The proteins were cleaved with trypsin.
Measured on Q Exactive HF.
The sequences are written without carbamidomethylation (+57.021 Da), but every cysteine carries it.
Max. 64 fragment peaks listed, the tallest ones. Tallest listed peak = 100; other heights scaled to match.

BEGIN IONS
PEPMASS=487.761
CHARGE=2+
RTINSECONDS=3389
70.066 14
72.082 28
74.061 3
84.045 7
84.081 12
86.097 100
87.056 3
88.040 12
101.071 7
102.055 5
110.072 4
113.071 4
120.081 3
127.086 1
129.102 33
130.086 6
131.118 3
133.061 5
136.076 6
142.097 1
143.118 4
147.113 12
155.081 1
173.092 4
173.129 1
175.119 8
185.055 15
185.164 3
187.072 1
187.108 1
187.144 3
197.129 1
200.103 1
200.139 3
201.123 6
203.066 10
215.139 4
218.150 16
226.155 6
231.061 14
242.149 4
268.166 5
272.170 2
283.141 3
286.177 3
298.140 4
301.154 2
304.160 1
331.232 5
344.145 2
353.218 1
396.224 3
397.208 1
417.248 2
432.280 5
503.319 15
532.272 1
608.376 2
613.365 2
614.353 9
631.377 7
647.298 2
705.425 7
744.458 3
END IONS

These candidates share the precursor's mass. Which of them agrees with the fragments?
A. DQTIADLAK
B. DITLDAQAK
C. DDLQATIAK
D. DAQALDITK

C, sequence DDLQATIAK.

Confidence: 99%
Fragment ions:
m/z 86.097: imm L/I
m/z 129.102: y1-H2O
m/z 218.150: y2
m/z 503.319: y5
m/z 231.061: b2
m/z 88.040: a1
m/z 147.113: y1
m/z 84.081: imm K-NH3
m/z 203.066: a2
m/z 614.353: y6-NH3
m/z 101.071: imm Q
m/z 84.045: imm Q-NH3
m/z 631.377: y6
m/z 130.086: y1-NH3
m/z 201.123: y2-NH3
m/z 331.232: y3
m/z 432.280: y4
m/z 268.166: internal-ATI-H2O
m/z 215.139: internal-TI
m/z 242.149: internal-LQ
m/z 173.092: internal-AT
m/z 286.177: internal-ATI
m/z 74.061: imm T
m/z 187.144: internal-TI-CO
m/z 744.458: y7
m/z 200.139: y2-H2O
m/z 344.145: b3
m/z 613.365: y6-H2O
m/z 200.103: internal-QA
m/z 197.129: internal-TI-H2O
m/z 155.081: internal-AT-H2O